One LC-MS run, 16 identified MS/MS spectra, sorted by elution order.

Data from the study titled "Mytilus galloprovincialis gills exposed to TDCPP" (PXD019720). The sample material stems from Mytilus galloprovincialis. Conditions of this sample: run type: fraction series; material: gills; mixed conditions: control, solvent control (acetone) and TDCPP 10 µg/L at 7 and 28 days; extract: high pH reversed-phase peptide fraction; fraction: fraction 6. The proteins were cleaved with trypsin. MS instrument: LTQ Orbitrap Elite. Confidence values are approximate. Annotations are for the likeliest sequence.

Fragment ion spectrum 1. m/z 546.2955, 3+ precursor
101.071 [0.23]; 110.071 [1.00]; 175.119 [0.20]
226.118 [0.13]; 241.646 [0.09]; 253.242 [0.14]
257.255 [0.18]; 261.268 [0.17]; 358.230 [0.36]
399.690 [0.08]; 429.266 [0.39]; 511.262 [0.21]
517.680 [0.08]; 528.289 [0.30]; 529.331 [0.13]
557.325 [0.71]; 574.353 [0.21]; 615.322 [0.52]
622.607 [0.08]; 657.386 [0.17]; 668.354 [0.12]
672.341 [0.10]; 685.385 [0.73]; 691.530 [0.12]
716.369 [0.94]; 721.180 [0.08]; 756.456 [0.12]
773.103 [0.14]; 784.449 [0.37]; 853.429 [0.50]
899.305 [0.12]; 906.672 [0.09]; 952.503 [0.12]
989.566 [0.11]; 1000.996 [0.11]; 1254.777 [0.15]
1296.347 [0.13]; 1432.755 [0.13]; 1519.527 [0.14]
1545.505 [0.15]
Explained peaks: immonium Q at 101.07, immonium H at 110.07, y1+ at 175.12, internal PQ at 226.12, b1+ at 358.23, b2+ at 429.27, y4-NH3+ at 511.26, y4+ at 528.29, a3+ at 529.33, b3+ at 557.33, y5+ at 615.32, a4+ at 657.39, b4-NH3+ at 668.35, b4+ at 685.39, y6+ at 716.37, a5+ at 756.46, b5+ at 784.45, y7+ at 853.43, y8+ at 952.50
Putative peptide: (tmt)-QAQQVHTSPQQR
Match confidence: very strong
Formula: C65[13C]4H114N23[15N]O22 | Theoretical neutral mass: 1635.8644 Da | Matched intensity: 74%

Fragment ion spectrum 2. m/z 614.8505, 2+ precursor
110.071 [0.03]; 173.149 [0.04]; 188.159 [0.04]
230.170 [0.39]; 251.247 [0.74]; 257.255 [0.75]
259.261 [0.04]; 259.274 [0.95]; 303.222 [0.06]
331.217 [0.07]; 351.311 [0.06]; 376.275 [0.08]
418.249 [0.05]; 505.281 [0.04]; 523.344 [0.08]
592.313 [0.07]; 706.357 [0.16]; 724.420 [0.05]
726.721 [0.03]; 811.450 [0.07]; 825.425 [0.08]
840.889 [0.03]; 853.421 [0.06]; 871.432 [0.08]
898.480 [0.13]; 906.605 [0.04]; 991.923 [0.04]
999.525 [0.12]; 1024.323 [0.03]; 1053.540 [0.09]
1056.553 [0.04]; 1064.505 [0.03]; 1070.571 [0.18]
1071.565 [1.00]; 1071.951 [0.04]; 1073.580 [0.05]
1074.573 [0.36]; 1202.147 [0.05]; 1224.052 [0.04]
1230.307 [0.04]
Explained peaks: cleaved tag at 230.17, a1+ at 303.22, b1+ at 331.22, y1+ at 376.28, b2+ at 418.25, b3+ at 505.28, y2+ at 523.34, b4+ at 592.31, b5+ at 706.36, y4+ at 724.42, y5+ at 811.45, a6+ at 825.43, b6+ at 853.42, y6+ at 898.48
Putative peptide: (tmt)-TSSSNFK(tmt)
Match confidence: strong
Formula: C48[13C]8H91N11[15N]2O17 | Theoretical neutral mass: 1227.6865 Da | Matched intensity: 22% | Source protein: Link domain-containing protein (MGAL_10B058414, A0A8B6BRW7)

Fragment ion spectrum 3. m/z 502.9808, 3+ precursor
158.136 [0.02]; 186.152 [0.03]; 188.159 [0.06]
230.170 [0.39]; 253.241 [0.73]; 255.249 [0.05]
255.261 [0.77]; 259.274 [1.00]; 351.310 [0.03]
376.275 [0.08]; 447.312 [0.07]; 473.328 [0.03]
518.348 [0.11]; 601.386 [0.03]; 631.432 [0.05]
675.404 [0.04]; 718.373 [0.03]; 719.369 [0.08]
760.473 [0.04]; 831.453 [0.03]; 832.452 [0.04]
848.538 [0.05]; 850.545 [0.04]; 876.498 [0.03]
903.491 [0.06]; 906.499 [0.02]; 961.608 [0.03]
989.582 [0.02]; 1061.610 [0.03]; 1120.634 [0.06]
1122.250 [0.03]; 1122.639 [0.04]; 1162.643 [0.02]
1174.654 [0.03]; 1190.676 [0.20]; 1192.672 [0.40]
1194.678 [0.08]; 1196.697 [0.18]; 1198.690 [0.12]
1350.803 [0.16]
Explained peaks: cleaved tag at 230.17, y1+ at 376.28, y2+ at 447.31, y3+ at 518.35, y4+ at 631.43, y5+ at 760.47, b3+ at 876.50, b4+ at 989.58
Putative peptide: (tmt)-C(cam)K(tmt)ELAAK(tmt)
Match confidence: strong
Formula: C58[13C]12H122N13[15N]3O17S | Theoretical neutral mass: 1505.9208 Da | Matched intensity: 15% | Source protein: 6-phosphogluconate dehydrogenase, decarboxylating (MGAL_10B021916, A0A8B6H4C2)

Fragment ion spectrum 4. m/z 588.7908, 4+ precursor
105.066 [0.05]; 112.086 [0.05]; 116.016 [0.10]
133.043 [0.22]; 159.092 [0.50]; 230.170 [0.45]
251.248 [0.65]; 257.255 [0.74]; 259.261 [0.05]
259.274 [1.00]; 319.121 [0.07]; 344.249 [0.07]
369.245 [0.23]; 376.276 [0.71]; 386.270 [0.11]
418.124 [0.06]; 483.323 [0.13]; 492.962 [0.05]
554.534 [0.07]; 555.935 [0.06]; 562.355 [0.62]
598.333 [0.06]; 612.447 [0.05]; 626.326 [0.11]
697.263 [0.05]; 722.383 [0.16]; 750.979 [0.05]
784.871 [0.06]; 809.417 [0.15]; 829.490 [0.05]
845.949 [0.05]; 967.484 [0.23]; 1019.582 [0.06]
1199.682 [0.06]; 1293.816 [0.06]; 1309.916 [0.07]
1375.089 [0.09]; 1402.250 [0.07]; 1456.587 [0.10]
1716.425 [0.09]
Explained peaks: immonium R-NH3 at 112.09, immonium C(cam) at 133.04, immonium W at 159.09, cleaved tag at 230.17, y1+ at 376.28, b1+ at 386.27, b2+ at 483.32, y2+ at 562.36, b3-NH3+ at 626.33, y3+ at 722.38, y4+ at 809.42, y6+ at 967.48
Putative peptide: (tmt)-RPC(cam)PAGMRDDGTSC(cam)WK(tmt)
Match confidence: strong
Formula: C92[13C]8H160N28[15N]2O29S3 | Theoretical neutral mass: 2351.1339 Da | Matched intensity: 45% | Source protein: Uncharacterized protein (MGAL_10B088874, A0A8B6CMI3)

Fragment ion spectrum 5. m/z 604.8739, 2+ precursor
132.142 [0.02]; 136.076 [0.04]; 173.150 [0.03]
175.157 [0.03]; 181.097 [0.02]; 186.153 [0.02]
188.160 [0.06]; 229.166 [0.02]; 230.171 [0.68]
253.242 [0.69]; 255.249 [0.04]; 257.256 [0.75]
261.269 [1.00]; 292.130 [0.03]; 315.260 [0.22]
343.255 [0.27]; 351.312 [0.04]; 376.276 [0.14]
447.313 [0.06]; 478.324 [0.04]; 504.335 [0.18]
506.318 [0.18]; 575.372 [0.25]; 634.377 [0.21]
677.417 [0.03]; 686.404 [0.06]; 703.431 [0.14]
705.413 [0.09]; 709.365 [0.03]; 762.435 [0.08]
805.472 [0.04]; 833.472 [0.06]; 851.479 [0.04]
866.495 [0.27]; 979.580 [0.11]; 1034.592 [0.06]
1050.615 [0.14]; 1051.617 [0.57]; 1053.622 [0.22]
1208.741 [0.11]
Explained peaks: immonium Y at 136.08, cleaved tag at 230.17, a1+ at 315.26, b1+ at 343.26, y1+ at 376.28, y2+ at 447.31, a2+ at 478.32, y3+ at 504.34, b2+ at 506.32, y4+ at 575.37, b3+ at 634.38, a4+ at 677.42, y5-NH3+ at 686.40, y5+ at 703.43, b4+ at 705.41, b5+ at 762.44, b6+ at 833.47, y6+ at 866.50, precursor+ at 1208.74
Putative peptide: (tmt)-LYQAGAK(tmt)
Match confidence: very strong
Formula: C50[13C]8H95N11[15N]2O14 | Theoretical neutral mass: 1207.7331 Da | Matched intensity: 44% | Source protein: Annexin (MGAL_10B036315, A0A8B6HKX6)

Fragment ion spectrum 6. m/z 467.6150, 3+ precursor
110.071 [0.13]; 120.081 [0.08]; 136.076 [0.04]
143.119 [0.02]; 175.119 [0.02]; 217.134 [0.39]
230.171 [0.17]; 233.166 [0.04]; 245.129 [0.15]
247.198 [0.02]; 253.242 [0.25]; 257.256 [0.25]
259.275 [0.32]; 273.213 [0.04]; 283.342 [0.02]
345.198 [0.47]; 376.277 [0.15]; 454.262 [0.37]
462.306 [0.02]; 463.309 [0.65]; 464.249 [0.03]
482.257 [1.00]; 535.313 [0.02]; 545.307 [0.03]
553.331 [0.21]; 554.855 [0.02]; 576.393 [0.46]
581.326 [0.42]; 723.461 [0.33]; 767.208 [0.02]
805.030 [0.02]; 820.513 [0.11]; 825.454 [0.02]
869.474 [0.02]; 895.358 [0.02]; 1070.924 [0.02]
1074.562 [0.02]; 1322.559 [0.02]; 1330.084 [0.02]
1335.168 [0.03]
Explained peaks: immonium H at 110.07, immonium F at 120.08, internal PF-CO at 217.13, cleaved tag at 230.17, internal PF at 245.13, b1+ at 345.20, y1+ at 376.28, a2+ at 454.26, y2+ at 463.31, b2-H2O+ at 464.25, b2+ at 482.26, a3+ at 553.33, y3+ at 576.39, b3+ at 581.33, y4+ at 723.46, y5+ at 820.51, b5+ at 825.45
Putative peptide: (tmt)-DHVPFISK(tmt)
Match confidence: very strong
Formula: C60[13C]8H107N13[15N]2O16 | Theoretical neutral mass: 1399.8229 Da | Matched intensity: 80% | Source protein: Uncharacterized protein (MGAL_10B081404, A0A8B6EUJ0)

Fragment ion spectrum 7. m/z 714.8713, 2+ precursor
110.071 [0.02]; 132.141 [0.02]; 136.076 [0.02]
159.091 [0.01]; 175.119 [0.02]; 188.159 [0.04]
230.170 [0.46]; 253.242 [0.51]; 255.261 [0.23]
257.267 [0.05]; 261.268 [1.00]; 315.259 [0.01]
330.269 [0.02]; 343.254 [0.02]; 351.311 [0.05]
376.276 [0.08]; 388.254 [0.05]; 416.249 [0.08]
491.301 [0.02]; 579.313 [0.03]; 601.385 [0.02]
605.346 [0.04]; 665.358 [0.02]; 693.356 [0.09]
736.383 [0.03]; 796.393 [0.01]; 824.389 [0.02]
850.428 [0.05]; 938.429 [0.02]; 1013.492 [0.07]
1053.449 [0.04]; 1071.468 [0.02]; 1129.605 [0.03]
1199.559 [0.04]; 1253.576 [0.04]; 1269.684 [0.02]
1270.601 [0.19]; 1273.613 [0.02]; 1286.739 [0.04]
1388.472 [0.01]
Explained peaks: immonium Y at 136.08, immonium W at 159.09, cleaved tag at 230.17, y1+ at 376.28, a1+ at 388.25, b1+ at 416.25, y2+ at 491.30, b2+ at 579.31, y3+ at 605.35, a3+ at 665.36, b3+ at 693.36, y4+ at 736.38, b4+ at 824.39, y5+ at 850.43, b5+ at 938.43, y6+ at 1013.49
Putative peptide: (tmt)-WYNMNDK(tmt)
Match confidence: very strong
Formula: C59[13C]8H99N13[15N]2O17S | Theoretical neutral mass: 1427.7273 Da | Matched intensity: 31% | Source protein: Beta/gamma crystallin 'Greek key' domain-containing protein (MGAL_10B022452, A0A8B6FXV3)

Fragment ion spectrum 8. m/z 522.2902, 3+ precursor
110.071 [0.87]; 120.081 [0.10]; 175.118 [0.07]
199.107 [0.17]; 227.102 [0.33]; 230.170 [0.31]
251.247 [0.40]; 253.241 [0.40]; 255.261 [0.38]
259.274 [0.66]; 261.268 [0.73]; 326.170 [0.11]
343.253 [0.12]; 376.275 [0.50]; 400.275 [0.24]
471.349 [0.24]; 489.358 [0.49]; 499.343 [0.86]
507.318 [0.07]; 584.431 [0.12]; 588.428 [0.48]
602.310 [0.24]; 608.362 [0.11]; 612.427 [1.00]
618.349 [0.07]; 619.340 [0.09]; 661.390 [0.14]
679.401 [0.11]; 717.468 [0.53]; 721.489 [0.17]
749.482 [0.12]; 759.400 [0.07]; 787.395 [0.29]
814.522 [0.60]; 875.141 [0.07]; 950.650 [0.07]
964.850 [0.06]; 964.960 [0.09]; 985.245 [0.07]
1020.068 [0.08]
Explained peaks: cleaved tag at 230.17, y1+ at 376.28, y2+ at 507.32, b3+ at 602.31, y3+ at 608.36, y4-H2O+ at 661.39, y4+ at 679.40, a5+ at 759.40, b5+ at 787.40
Putative peptide: (tmt)-AWDQGVATMK(tmt)
Match confidence: strong
Formula: C64[13C]8H115N15[15N]2O19S | Theoretical neutral mass: 1563.8485 Da | Matched intensity: 16% | Source protein: peptidylprolyl isomerase (MGAL_10B081789, A0A8B6G566)
Likely interfering peptide: (tmt)-IGVLHPEVLK(tmt)/3 at m/z 521.67, with b2+ at 400.28, y2+ at 489.36, b3+ at 499.34, y3+ at 588.43, b4+ at 612.43, y4+ at 717.47, b5+ at 749.48, y5+ at 814.52

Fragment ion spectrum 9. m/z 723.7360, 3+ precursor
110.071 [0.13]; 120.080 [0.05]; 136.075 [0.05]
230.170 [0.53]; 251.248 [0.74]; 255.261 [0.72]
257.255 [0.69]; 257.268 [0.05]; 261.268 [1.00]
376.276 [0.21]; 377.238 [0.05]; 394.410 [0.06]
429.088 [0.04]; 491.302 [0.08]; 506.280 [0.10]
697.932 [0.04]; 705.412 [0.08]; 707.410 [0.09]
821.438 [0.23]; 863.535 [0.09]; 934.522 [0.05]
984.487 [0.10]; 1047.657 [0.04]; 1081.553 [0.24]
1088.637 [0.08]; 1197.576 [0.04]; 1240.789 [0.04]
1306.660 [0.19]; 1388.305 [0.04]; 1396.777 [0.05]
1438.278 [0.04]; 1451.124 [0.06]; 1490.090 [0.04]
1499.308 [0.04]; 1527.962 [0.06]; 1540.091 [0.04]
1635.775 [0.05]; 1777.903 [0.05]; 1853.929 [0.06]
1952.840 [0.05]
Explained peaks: immonium F at 120.08, immonium Y at 136.08, cleaved tag at 230.17, y1+ at 376.28, b1+ at 377.24, y2+ at 491.30, b2+ at 506.28, y5+ at 821.44, b3+ at 863.54, y6+ at 984.49, y7+ at 1081.55, b5+ at 1088.64, y9+ at 1306.66
Putative peptide: (tmt)-FEK(tmt)PQPYGSWDK(tmt)
Match confidence: very strong
Formula: C94[13C]12H156N19[15N]3O26 | Theoretical neutral mass: 2168.1875 Da | Matched intensity: 31% | Source protein: Carboxylesterase type B domain-containing protein (MGAL_10B044172, A0A8B6DLY9)

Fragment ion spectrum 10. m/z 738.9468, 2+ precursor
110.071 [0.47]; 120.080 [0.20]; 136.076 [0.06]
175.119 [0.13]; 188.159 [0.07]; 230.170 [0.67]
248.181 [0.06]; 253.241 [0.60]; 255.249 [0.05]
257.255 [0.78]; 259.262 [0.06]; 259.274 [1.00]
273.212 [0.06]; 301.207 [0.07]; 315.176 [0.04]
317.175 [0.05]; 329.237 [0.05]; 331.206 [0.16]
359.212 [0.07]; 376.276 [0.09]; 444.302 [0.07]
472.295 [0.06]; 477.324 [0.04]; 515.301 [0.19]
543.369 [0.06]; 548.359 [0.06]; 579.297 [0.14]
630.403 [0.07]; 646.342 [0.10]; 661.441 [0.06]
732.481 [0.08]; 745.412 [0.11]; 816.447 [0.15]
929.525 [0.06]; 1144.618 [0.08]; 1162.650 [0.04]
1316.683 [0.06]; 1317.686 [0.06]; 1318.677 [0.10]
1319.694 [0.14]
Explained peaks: cleaved tag at 230.17, a1+ at 273.21, b1+ at 301.21, y1+ at 376.28, y2+ at 477.32, b3+ at 515.30, y3+ at 548.36, b4+ at 646.34, y4+ at 661.44, y5+ at 732.48, b5+ at 745.41, b6+ at 816.45, b7+ at 929.53
Putative peptide: (tmt)-AVDMVAIATK(tmt)
Match confidence: very strong
Formula: C60[13C]8H119N13[15N]2O18S | Theoretical neutral mass: 1475.8787 Da | Matched intensity: 27% | Source protein: TRAF3-interacting protein 1 (MGAL_10B015302, A0A8B6DSC2)

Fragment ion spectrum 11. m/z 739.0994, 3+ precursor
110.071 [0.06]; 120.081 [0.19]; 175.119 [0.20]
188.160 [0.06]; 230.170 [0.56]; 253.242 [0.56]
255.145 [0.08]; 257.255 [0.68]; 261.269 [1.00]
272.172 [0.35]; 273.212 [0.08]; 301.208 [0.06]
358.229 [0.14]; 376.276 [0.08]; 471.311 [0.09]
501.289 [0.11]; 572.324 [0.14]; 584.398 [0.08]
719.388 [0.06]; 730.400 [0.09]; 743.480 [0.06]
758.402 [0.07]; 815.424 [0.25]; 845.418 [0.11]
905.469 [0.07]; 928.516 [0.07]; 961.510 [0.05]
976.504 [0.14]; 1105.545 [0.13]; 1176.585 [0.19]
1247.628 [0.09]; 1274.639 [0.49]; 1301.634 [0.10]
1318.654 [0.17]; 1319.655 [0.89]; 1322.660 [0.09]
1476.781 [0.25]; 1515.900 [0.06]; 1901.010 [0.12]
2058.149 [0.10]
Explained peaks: immonium F at 120.08, y1+ at 175.12, cleaved tag at 230.17, y2-NH3+ at 255.15, y2+ at 272.17, b1+ at 358.23, b2+ at 471.31, b3+ at 584.40, y8+ at 961.51, y11+ at 1274.64, b9+ at 1515.90
Putative peptide: (tmt)-QLIK(tmt)PSEFNVSIEPR
Match confidence: very strong
Formula: C95[13C]8H169N23[15N]2O28 | Theoretical neutral mass: 2214.2778 Da | Matched intensity: 28% | Source protein: Tripeptidyl-peptidase 2 (MGAL_10B047648, A0A8B6H8W7)

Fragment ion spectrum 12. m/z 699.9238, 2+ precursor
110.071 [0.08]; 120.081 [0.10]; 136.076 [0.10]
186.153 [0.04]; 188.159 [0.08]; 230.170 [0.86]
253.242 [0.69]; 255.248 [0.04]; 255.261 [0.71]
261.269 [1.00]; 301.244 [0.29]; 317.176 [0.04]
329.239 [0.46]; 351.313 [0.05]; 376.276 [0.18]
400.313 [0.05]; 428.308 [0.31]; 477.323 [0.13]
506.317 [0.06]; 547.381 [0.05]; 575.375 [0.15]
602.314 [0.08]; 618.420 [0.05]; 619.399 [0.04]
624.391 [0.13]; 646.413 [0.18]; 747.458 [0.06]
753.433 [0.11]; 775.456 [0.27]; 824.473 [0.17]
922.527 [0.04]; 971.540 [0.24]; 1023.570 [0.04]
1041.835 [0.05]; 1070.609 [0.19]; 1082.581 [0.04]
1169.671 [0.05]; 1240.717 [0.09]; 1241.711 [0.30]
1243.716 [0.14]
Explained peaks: immonium F at 120.08, cleaved tag at 230.17, a1+ at 301.24, b1+ at 329.24, y1+ at 376.28, a2+ at 400.31, b2+ at 428.31, y2+ at 477.32, a3+ at 547.38, b3+ at 575.38, a4+ at 618.42, y3+ at 624.39, b4+ at 646.41, a5+ at 747.46, y4+ at 753.43, b5+ at 775.46, y5+ at 824.47, b6+ at 922.53, y6+ at 971.54, b7+ at 1023.57, y7+ at 1070.61
Putative peptide: (tmt)-VVFAEFTK(tmt)
Match confidence: very strong
Formula: C62[13C]8H109N11[15N]2O16 | Theoretical neutral mass: 1397.8324 Da | Matched intensity: 52% | Source protein: High mobility group protein B1 (MGAL_10B077304, A0A8B6H1K1)

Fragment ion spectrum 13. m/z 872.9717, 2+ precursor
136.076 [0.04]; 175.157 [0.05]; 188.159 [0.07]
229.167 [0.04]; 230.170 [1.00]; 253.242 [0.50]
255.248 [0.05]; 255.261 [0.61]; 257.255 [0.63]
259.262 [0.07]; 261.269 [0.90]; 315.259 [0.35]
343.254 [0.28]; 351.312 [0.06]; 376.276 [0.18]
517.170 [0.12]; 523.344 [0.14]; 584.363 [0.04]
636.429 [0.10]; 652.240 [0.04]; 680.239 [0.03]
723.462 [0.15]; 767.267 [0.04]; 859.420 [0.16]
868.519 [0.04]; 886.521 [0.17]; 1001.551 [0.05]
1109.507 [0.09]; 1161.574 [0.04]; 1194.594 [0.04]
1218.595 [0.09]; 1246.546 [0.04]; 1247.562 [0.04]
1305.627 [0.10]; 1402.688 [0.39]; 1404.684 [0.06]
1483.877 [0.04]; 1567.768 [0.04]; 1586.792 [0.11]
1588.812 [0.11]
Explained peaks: immonium Y at 136.08, cleaved tag at 230.17, a1+ at 315.26, b1+ at 343.25, y1+ at 376.28, internal PSGC(cam)D at 517.17, y2+ at 523.34, b4+ at 584.36, y3+ at 636.43, internal PSGC(cam)DY at 680.24, y4+ at 723.46, b6+ at 859.42, y5-H2O+ at 868.52, y5+ at 886.52, y6+ at 1001.55, b8+ at 1109.51, y7+ at 1161.57, y8+ at 1218.60, y9+ at 1305.63, y10+ at 1402.69
Putative peptide: (tmt)-LPSGC(cam)DYSLFK(tmt)
Match confidence: very strong
Formula: C74[13C]8H127N15[15N]2O22S | Theoretical neutral mass: 1743.9271 Da | Matched intensity: 50% | Source protein: Translation initiation factor 4E (MGAL_10B077300, A0A8B6BYL3)

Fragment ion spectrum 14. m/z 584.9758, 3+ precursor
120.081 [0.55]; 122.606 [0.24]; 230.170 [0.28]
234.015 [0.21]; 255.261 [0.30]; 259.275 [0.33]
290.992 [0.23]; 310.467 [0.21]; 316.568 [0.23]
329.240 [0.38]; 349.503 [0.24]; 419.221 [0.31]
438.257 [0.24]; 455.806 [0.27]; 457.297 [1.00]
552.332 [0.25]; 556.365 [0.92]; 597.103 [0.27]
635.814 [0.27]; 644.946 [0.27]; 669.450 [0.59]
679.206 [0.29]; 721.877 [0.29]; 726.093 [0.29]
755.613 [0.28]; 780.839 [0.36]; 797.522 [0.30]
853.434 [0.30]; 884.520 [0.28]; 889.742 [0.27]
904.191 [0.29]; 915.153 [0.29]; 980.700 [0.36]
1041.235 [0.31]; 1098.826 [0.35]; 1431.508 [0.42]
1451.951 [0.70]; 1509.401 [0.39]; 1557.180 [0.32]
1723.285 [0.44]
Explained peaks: immonium F at 120.08, cleaved tag at 230.17, b1+ at 329.24, b2+ at 457.30, b3+ at 556.37, b4+ at 669.45
Putative peptide: (tmt)-VQVLFSSSGEEWR
Match confidence: strong
Formula: C76[13C]4H122N19[15N]O24 | Theoretical neutral mass: 1751.9045 Da | Matched intensity: 26% | Source protein: Vacuolar protein sorting-associated protein 13A/C (MGAL_10B070249, A0A8B6GML2)

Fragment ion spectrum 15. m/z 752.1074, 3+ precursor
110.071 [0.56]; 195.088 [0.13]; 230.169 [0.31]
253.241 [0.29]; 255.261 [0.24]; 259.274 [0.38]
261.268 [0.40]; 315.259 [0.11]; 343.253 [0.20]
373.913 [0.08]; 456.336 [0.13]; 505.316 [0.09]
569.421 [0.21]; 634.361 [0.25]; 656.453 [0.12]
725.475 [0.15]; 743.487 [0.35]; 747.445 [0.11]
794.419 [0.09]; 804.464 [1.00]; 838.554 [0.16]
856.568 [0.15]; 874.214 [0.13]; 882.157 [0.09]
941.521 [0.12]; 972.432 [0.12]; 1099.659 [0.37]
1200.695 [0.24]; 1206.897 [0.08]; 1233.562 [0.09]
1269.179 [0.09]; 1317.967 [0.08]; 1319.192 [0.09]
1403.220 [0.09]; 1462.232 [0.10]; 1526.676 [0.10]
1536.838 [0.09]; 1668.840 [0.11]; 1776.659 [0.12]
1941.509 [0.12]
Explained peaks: immonium H at 110.07, internal HG at 195.09, cleaved tag at 230.17, a1+ at 315.26, b1+ at 343.25, b2+ at 456.34, y2+ at 505.32, b3+ at 569.42, y3+ at 634.36, b4+ at 656.45, b5-H2O+ at 725.48, b5+ at 743.49, y4+ at 747.45, y5+ at 804.46, b6-H2O+ at 838.55, b6+ at 856.57, y6+ at 941.52, b8+ at 1099.66, b9+ at 1200.70, y13-NH3+ at 1668.84
Putative peptide: (tmt)-ILISSLQDTLHGIEEK(tmt)
Match confidence: very strong
Formula: C95[13C]8H174N22[15N]2O31 | Theoretical neutral mass: 2253.2986 Da | Matched intensity: 63% | Source protein: FYVE-type domain-containing protein (MGAL_10B092344, A0A8B6BXM3)

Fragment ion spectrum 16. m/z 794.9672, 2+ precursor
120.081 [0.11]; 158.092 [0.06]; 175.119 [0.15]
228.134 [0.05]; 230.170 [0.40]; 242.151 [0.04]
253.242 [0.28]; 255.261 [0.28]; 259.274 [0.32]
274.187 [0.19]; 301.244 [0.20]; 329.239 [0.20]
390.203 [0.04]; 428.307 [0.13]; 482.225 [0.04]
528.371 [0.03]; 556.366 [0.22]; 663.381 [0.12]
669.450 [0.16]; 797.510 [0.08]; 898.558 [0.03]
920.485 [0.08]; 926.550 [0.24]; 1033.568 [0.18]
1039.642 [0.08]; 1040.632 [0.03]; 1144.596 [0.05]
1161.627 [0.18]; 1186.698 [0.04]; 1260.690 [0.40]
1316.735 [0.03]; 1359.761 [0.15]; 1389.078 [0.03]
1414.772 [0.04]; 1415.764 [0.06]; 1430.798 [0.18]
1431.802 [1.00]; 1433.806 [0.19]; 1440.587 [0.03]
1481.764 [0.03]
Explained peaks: immonium F at 120.08, y1-NH3+ at 158.09, y1+ at 175.12, internal VQ at 228.13, cleaved tag at 230.17, internal QL at 242.15, y2+ at 274.19, a1+ at 301.24, b1+ at 329.24, internal ELF at 390.20, b2+ at 428.31, a3+ at 528.37, b3+ at 556.37, y5+ at 663.38, b4+ at 669.45, b5+ at 797.51, a6+ at 898.56, y7+ at 920.49, b6+ at 926.55, y8+ at 1033.57, b7+ at 1039.64, y9-NH3+ at 1144.60, y9+ at 1161.63, b8+ at 1186.70, y10+ at 1260.69
Putative peptide: (tmt)-VVQLQELFEVR
Match confidence: very strong
Formula: C70[13C]4H122N17[15N]O20 | Theoretical neutral mass: 1587.9187 Da | Matched intensity: 56%